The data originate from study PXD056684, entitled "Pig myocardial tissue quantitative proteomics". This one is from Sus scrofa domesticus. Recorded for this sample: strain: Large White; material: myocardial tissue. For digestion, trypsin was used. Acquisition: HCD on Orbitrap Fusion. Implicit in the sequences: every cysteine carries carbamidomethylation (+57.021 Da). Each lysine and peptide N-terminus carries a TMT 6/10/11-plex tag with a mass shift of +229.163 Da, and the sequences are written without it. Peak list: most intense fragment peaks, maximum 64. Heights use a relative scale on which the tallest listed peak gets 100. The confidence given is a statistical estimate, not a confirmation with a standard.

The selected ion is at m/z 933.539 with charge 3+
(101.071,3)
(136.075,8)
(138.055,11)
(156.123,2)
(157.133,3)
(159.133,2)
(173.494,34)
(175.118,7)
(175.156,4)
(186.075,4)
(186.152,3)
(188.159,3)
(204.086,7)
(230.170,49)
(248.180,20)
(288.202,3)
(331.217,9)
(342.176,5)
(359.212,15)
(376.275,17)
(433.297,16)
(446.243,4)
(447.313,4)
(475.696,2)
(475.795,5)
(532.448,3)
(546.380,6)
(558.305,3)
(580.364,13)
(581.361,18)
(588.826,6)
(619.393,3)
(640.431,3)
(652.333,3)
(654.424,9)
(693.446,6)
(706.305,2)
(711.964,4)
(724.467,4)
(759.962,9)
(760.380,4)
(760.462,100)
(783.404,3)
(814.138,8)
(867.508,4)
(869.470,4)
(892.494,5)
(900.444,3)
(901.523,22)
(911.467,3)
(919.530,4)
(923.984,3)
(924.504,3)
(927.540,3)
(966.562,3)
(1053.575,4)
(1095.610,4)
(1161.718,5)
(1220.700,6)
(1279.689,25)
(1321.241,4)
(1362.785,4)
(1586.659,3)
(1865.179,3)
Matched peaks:
- 376.275: y(1)
- 433.297: y(2)
- 580.364: y(3)
- 693.446: y(4)
- 966.562: y(6)
- 1095.610: y(7)
- 1279.689: y(9)
- 1220.700: y(15)++
- 814.138: y(15)+++
- 359.212: b(1)
- 475.795: b(4)++
- 654.424: b(5)++
- 760.462: b(7)++
- 1053.575: b(12)++
- 331.217: a(1)
- 927.540: precursor-H2O+++
- 1161.718: int. PHKKPD
- 230.170: tag ion
Match: EPHKKPDPSECLLFGK (almost certain, 99%)
PTMs: only the fixed ones
Chemical formula: C116[13C]16H212N26[15N]4O33S
Intensity explained: 52%
Cleavages seen: 10 of 15
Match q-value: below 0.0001
Organism: Sus scrofa
Residues whose order the peaks leave open: P2-K4, P6-D7, P8-S9, C11-L12